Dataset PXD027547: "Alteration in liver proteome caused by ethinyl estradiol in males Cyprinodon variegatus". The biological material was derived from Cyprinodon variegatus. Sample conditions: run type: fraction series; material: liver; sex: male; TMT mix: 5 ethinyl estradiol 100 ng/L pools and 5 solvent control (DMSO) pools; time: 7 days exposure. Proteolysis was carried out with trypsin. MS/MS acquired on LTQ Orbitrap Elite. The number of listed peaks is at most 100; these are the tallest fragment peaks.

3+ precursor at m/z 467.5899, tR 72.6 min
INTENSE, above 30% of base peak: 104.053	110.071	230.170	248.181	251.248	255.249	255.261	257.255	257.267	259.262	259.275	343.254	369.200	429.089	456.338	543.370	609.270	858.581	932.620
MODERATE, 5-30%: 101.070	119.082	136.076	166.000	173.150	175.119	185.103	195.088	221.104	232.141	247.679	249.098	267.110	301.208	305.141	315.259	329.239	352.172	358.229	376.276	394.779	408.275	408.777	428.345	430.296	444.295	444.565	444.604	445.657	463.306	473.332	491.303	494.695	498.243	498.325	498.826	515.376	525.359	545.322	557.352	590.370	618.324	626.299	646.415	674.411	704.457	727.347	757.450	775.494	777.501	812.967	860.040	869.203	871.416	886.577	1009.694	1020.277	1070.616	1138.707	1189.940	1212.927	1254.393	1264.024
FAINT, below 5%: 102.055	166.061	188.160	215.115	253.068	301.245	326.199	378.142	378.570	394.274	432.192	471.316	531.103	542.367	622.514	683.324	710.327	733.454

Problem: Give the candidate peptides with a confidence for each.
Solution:
  (+229.16)-LLSMTQEHGR [0.99]

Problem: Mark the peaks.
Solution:
101.07 imm Q
102.06 imm E
104.05 imm M
110.07 imm H
175.12 y1
185.10 y3++
215.12 y2-NH3
230.17 whole tag
232.14 y2
305.14 y5-NH3++
315.26 a1
343.25 b1
352.17 y3-NH3
369.20 y3
428.35 a2
456.34 b2
498.24 y4
515.38 a3
525.36 b3-H2O
543.37 b3
609.27 y5-NH3
626.30 y5
646.42 a4
674.41 b4
710.33 y6-NH3
727.35 y6
757.45 b5-H2O

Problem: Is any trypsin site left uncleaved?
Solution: Zero missed sites.